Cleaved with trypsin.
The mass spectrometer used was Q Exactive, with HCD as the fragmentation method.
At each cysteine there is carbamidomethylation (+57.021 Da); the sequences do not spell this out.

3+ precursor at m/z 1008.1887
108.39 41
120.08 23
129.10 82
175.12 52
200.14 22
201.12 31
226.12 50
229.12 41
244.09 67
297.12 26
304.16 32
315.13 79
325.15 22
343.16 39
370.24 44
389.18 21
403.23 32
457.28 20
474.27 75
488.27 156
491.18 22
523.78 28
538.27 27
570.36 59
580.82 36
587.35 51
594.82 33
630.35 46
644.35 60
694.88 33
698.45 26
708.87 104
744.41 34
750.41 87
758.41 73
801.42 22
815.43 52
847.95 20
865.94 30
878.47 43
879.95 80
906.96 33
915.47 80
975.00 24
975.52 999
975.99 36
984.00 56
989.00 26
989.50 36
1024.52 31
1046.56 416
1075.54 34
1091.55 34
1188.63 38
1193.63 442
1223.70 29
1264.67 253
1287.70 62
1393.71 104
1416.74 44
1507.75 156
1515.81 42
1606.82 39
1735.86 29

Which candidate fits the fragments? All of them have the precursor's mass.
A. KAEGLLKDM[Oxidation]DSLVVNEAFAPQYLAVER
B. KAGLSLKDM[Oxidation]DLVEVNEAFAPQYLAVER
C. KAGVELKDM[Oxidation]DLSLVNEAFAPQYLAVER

Option B, KAGLSLKDM[Oxidation]DLVEVNEAFAPQYLAVER. Compare the matched b and y ions: 26 for A, 37 for B and 27 for C.

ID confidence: confident, 99%
Marked peaks: y1+ at 175.12; y2+ at 304.16; y3+ at 403.23; y4+ at 474.27; y5+ at 587.35; y6+ at 750.41; y7+ at 878.47; y8+ at 975.52; y8++ at 488.27; y9+ at 1046.56; y9++ at 523.78; y10+ at 1193.63; y11+ at 1264.67; y12+ at 1393.71; y13+ at 1507.75; y14+ at 1606.82; y15+ at 1735.86; b2+ at 200.14; b4+ at 370.24; b5+ at 457.28; b6+ at 570.36; b7+ at 698.45; b10+ at 1075.54; b10++ at 538.27; b11+ at 1188.63; b11++ at 594.82; b12+ at 1287.70; b12++ at 644.35; b13+ at 1416.74; b13++ at 708.87; b14+ at 1515.81; b14++ at 758.41; b15++ at 815.43; b16++ at 879.95; b17++ at 915.47; b18++ at 989.00; b19++ at 1024.52; b3-H2O++ at 120.08; b12-CH4SO+ at 1223.70; b17-NH3++ at 906.96; internal-LS at 201.12; internal-PQ at 226.12; internal-DL at 229.12; internal-NE at 244.09; internal-NEA-H2O at 297.12; internal-NEA at 315.13; internal-EVN-H2O at 325.15; internal-EVN at 343.16; internal-PQY at 389.18; internal-DM[Oxidation]DL at 491.18; b18++ iso1 at 989.50